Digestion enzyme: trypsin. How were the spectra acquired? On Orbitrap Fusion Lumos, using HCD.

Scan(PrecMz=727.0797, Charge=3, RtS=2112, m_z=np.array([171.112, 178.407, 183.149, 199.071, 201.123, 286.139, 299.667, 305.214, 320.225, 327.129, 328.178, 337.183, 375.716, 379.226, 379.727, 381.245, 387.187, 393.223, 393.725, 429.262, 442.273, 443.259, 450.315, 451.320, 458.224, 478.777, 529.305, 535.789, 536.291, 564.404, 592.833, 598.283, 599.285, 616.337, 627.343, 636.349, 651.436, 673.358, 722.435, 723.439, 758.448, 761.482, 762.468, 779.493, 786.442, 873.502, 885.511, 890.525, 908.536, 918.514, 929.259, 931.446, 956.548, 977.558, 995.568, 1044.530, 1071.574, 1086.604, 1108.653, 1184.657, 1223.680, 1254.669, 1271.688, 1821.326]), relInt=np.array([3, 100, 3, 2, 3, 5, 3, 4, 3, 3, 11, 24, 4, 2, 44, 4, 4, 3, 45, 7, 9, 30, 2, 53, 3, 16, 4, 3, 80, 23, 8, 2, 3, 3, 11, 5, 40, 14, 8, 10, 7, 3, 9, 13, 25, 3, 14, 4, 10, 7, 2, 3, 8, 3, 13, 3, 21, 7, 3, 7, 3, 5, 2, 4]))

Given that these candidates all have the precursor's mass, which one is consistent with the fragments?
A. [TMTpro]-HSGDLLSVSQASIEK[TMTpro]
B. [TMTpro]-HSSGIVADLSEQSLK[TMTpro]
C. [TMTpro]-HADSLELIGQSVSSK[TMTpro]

Option B, [TMTpro]-HSSGIVADLSEQSLK[TMTpro]. Ion types: b and y; matched: 3 for A, 25 for B and 3 for C.

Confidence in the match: confident, 99%
Fragment ions:
mz,ion
171.11,int. GI
201.12,int. LS
286.14,int. VAD
299.67,b3-H2O^2
305.21,whole tag
328.18,b4-H2O^2
337.18,b4^2
381.25,y4-H2O^2
387.19,int. ADLS
393.73,b5^2
442.27,b1
443.26,b6^2
451.32,y1
458.22,int. LSEQ
478.78,b7^2
529.31,b2
536.29,b8^2
564.40,y2
592.83,b9^2
616.34,b3
627.34,b10-H2O^2
636.35,b10^2
651.44,y3
673.36,b4
758.45,a5
761.48,y4-H2O
762.47,y4-NH3
779.49,y4
786.44,b5
885.51,b6
890.53,y5-H2O
908.54,y5
956.55,b7
977.56,y6-H2O
995.57,y6
1071.57,b8
1108.65,y7
1184.66,b9
1223.68,y8
1271.69,b10